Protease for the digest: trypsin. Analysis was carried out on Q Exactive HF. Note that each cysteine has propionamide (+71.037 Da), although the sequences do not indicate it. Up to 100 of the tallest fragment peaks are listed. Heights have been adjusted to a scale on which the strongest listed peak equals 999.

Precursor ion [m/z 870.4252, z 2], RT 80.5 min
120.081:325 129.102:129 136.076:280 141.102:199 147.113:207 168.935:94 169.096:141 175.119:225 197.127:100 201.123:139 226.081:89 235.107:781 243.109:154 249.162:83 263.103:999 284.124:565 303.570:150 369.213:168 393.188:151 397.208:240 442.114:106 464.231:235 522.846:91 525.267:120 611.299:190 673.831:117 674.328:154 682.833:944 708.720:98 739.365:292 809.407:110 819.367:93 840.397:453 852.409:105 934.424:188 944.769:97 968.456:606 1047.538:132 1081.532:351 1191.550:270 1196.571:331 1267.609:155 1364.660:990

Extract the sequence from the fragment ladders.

Precursor m/z 870.4252 at 2+ works out to 1738.836 Da neutral mass.

y series, read from the C-terminus, beginning at water plus a proton (19.018):
y1 175.119: +156.101 = R
y3 393.188: +218.069 = possibly A + M(+15.99), or M + S
y4 464.231: +71.043 = A
y5 611.299: +147.068 = F
y6 739.365: +128.066 = Q
y7 840.397: +101.032 = T
y8 968.456: +128.059 = Q
y9 1081.532: +113.076 = L/I
y10 1196.571: +115.039 = D
y11 1267.609: +71.038 = A
y12 1364.660: +97.051 = P
Step from the final y ion to the whole peptide (MH+): 375.18 = an unread stretch

From these steps alone: <375.18>PADLQTQFA<218.069>R. Leu and Ile weigh the same, so both are written L.

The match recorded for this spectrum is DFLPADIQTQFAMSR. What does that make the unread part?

DFL weighs 375.179, for the gap of 375.18.
MS weighs 218.073, for the gap of 218.069.
The peptide's calculated mass is 1738.835 Da.

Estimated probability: 99%
Peak labels: immonium F (120.081) | PA-CO internal (141.102) | PA internal (169.096) | y1 (175.119) | a2 (235.107) | b2 (263.103) | PAD internal (284.124) | y3 (393.188) | LPAD internal (397.208) | y4 (464.231) | PADIQ internal (525.267) | y5 (611.299) | y12-H2O^2 (673.831) | y12-NH3^2 (674.328) | y12^2 (682.833) | y6 (739.365) | y7 (840.397) | y8 (968.456) | y9 (1081.532) | y10 (1196.571) | y11 (1267.609) | y12 (1364.660)